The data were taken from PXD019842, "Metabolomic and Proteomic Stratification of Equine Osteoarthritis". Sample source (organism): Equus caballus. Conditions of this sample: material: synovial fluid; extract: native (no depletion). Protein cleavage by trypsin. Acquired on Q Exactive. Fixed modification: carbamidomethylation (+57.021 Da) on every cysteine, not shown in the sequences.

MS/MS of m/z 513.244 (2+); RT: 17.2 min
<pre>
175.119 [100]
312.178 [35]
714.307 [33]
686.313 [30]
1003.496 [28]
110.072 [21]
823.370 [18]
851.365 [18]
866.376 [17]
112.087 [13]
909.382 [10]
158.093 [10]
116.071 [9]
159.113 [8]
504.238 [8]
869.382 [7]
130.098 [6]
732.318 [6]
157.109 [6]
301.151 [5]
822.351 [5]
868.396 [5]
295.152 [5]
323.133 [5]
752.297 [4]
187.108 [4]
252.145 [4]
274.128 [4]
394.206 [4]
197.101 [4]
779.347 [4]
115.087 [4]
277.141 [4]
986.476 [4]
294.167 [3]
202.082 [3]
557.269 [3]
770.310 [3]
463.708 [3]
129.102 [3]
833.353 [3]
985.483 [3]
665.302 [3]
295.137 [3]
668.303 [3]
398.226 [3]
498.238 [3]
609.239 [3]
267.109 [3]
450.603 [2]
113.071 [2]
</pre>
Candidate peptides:
1) VSNVYEHR, carrying a sodium ion in place of a proton (+21.982 Da) at an undetermined site (strong)
Precursor neutral mass: 1024.473 Da
Fragment matches: 110.07 is immonium H, 112.09 is immonium R-NH3, 157.11 is y1-H2O, 158.09 is y1-NH3, 159.11 is a2, 175.12 is y1, 187.11 is b2, 202.08 is internal SN, 294.17 is y2-H2O, 295.15 is y2-NH3, 301.15 is b3, 312.18 is y2, 463.71 is y7 2+, 504.24 is prec-H2O 2+, 609.24 is y4-NH3, 686.31 is a6, 714.31 is b6, 822.35 is y6-NH3, 823.37 is a7, 833.35 is b7-H2O, 851.37 is b7, 909.38 is y7-NH3